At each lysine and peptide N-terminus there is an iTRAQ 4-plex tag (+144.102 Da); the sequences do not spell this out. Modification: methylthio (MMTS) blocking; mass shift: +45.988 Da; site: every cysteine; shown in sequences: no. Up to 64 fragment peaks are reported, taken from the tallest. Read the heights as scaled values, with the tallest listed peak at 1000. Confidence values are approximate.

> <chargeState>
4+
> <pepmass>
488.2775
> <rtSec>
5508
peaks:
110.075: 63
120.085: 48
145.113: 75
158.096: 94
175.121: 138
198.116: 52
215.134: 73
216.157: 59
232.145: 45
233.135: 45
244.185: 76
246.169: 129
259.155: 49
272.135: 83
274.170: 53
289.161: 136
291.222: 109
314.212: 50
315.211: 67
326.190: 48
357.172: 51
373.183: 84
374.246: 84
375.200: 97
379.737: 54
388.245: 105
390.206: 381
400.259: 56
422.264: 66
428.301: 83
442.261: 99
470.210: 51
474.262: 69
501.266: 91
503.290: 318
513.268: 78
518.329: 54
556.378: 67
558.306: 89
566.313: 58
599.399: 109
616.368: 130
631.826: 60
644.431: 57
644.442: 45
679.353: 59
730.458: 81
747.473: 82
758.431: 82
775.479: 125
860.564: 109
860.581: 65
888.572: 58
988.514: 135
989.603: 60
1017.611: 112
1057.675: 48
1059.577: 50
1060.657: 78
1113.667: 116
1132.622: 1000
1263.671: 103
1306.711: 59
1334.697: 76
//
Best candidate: RKAMLEDMAILTGGR
Match confidence: 99%
Mods: only the fixed ones | Mass error: +0.8 ppm | Explained intensity: 53% | Bond coverage: 11 of 14 | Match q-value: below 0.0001 | Residues whose order the peaks leave open: R1-A3
What each peak is: y1-NH3 at 158.096; y1 at 175.121; y3-NH3 at 272.135; y3 at 289.161; b3-NH3²⁺ at 314.212; y4-NH3 at 373.183; b4-NH3²⁺ at 379.737; b4²⁺ at 388.245; y4 at 390.206; y5 at 503.290; b2-NH3 at 556.378; b7-NH3²⁺ at 558.306; y6 at 616.368; b3 at 644.442; b4 at 775.479; a5 at 860.564; b5 at 888.572; b6 at 1017.611; b7 at 1132.622; b8 at 1263.671; a9 at 1306.711; b9 at 1334.697

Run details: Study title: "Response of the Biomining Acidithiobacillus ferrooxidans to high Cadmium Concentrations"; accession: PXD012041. Origin (species): Acidithiobacillus ferrooxidans ATCC 53993. The sample: strain: ATCC 53993; material: cells; itraq mix: control (114), adapted to 100 mM CdSO4 (115), 60 min shock in 75 mM CdSO4 (116). Protein digestion was performed with trypsin. The mass spectrometer used for acquisition was TripleTOF 5600.